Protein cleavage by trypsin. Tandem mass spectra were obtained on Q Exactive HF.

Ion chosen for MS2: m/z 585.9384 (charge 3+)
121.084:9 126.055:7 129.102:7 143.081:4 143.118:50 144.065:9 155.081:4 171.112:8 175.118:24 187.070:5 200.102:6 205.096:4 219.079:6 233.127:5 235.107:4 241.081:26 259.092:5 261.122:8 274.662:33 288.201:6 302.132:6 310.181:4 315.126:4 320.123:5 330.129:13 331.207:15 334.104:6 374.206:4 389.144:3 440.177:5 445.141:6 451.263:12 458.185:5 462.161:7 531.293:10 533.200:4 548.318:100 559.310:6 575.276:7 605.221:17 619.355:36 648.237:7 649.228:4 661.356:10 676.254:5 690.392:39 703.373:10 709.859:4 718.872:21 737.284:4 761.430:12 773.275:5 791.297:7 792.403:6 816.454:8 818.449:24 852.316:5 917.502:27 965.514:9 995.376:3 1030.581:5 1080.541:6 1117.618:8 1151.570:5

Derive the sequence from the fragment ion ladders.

Precursor m/z 585.9384 at 3+ works out to 1754.793 Da neutral mass.

y series, reading in from the C-terminus, initial value water plus a proton (19.018):
y1 175.118: +156.100 = R
y2 288.201: +113.083 = L/I
y3 451.263: +163.062 = Y
y4 548.318: +97.055 = P
y5 619.355: +71.037 = A
y6 690.392: +71.037 = A
y7 761.430: +71.038 = A
y8 818.449: +57.019 = G
y9 965.514: +147.065 = F
y10 1080.541: +115.027 = D
y11 1151.570: +71.029 = A
Taking the last y ion from MH+ leaves 604.23 = a gap of unknown composition

b ladder (N-terminus first), start = proton (1.007):
b1 144.065: +143.058 = T with the terminal +42.01
b2 259.092: +115.027 = D
b3 330.129: +71.037 = A
b4 458.185: +128.056 = Q
b5 605.221: +147.036 = M(+15.99)
b6 676.254: +71.033 = A
b? 995.376: +319.122 = a gap of unknown composition

The peptide assignment is [+42.0106]-TDAQM[+15.9949]ADFGAAAPYLR, for which the calculated mass is 1754.793 Da. Telling L from I takes more than these masses.

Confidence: confident, 99%
Peak assignments: 175.118 [y1]; 288.201 [y2]; 451.263 [y3]; 548.318 [y4]; 274.662 [y4(2+)]; 619.355 [y5]; 310.181 [y5(2+)]; 690.392 [y6]; 761.430 [y7]; 818.449 [y8]; 965.514 [y9]; 1080.541 [y10]; 1151.570 [y11]; 144.065 [b1]; 259.092 [b2]; 330.129 [b3]; 458.185 [b4]; 605.221 [b5]; 676.254 [b6]; 995.376 [b9]; 531.293 [y4-NH3]; 241.081 [b2-H2O]; 440.177 [b4-H2O]; 773.275 [b7-H2O]; 302.132 [a3]; 143.081 [int AA]; 187.070 [int DA]; 200.102 [int AQ]; 205.096 [int FG]; 219.079 [int M[+15.9949]A]; 233.127 [int PY-CO]; 261.122 [int PY]; 320.123 [int DFG]; 334.104 [int M[+15.9949]AD]; 374.206 [int PYL]; 462.161 [int DAQM[+15.9949]]